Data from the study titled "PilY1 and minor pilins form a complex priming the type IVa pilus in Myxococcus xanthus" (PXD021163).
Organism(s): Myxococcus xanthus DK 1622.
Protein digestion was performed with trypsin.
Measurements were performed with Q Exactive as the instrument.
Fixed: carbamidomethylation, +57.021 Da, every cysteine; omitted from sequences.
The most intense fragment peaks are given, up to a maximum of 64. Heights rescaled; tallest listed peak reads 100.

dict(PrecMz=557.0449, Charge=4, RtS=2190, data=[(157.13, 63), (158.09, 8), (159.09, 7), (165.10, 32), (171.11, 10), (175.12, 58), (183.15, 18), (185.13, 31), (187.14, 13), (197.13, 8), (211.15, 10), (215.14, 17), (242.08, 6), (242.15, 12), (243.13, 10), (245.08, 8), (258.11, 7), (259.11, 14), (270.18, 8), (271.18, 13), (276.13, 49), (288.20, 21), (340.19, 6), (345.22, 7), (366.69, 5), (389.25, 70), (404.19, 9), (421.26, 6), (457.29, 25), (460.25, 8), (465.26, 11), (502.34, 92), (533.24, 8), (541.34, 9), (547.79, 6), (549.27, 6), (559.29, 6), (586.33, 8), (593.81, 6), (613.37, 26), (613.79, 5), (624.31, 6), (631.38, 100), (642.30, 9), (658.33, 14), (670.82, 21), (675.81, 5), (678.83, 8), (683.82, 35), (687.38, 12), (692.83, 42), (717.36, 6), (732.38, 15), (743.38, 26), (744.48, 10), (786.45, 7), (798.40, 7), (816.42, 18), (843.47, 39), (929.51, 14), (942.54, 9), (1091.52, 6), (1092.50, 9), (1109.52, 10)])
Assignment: FQQELDKHAEGTPLELTLR - 0.99
Modified residues: none
From protein: Peptidase, M50A (S2P protease) subfamily (MXAN_2557, Q1D997)
Organism: Myxococcus xanthus
Stretches of unproven order: F1-Q2, L5-A9, P13-L14
Ions assigned: y1 at 175.12 | y2 at 288.20 | y3 at 389.25 | y4 at 502.34 | y5 at 631.38 | y7++ at 421.26 | b2 at 276.13 | b3 at 404.19 | b4 at 533.24 | b9++ at 549.27 | b10++ at 613.79 | b11++ at 642.30 | b12++ at 692.83 | y1-NH3 at 158.09 | y2-NH3 at 271.18 | y5-H2O at 613.37 | b2-NH3 at 259.11 | b12-H2O++ at 683.82 | internal-PL-CO at 183.15 | internal-LT-CO at 187.14 | internal-LT-H2O at 197.13 | internal-PL at 211.15 | internal-LT at 215.14 | internal-EL at 243.13 | internal-QE at 258.11 | internal-PLE at 340.19